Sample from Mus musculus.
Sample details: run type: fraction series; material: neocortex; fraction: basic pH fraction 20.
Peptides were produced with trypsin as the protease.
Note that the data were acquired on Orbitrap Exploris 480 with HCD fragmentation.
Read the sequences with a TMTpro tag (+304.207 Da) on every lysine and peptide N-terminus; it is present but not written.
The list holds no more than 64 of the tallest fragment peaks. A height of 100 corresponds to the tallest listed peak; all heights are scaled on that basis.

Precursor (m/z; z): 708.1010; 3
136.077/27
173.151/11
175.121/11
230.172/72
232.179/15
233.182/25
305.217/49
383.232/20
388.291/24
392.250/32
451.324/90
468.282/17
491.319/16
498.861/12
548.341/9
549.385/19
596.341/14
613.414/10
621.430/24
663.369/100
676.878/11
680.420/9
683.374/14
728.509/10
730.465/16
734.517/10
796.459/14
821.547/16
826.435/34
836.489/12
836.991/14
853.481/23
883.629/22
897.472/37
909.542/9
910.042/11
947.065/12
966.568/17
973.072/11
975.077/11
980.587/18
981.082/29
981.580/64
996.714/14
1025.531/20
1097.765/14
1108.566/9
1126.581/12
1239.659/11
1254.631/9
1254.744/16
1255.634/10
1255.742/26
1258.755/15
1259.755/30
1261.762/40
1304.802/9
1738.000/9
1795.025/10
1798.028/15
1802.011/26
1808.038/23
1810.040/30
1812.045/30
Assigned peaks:
451.324: y1
883.629: y2
996.714: y3
498.861: y3^2
1097.765: y4
549.385: y4^2
613.414: y5^2
730.465: y7^2
392.250: b1
491.319: b2
548.341: b3
663.369: b4
826.435: b5
897.472: b6
1025.531: b7
1126.581: b8
1239.659: b9
836.489: b10^2
1108.566: b8-H2O
136.077: immonium Y
305.217: tag ion
836.991: b10^2 isotope
Peptide: SVGDYAQTLKK, 0.99
Modifications: only the fixed ones | Elemental formula: C77[13C]21H163N17[15N]6O27 | Precursor mass error: +9.2 ppm | From protein: Transmembrane protein 209 (Tmem209, Q8BRG8) | Residues: 278-288 | Order not shown by the fragments: none